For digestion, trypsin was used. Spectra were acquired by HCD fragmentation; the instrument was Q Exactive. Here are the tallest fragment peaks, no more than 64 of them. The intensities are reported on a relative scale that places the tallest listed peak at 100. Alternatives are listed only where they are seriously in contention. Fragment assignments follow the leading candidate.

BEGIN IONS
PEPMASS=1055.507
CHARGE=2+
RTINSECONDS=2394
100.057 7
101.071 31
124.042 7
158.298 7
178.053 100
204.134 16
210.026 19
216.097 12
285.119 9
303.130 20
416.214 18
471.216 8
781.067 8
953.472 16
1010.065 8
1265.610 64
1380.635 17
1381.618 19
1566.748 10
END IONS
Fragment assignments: {"y2 +GK": 204.134, "y9": 953.472, "y12 +PSQ": 1265.610, "y13 +D": 1380.635, "y15 +SV": 1566.748, "b3 +SSQ": 303.130, "b4 +L": 416.214, "b3-18": 285.119, "int(SQ)": 216.097, "Q immonium": 101.071}
First choice: SSQLQSVDPSQGNNSTYLGK 90%
Modifications: none; Backbone bonds with an ion: 7 of 19; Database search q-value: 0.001; Residues the ladder does not order: S1-Q3, S6-V7, P9-Q11, G12-L18, G19-K20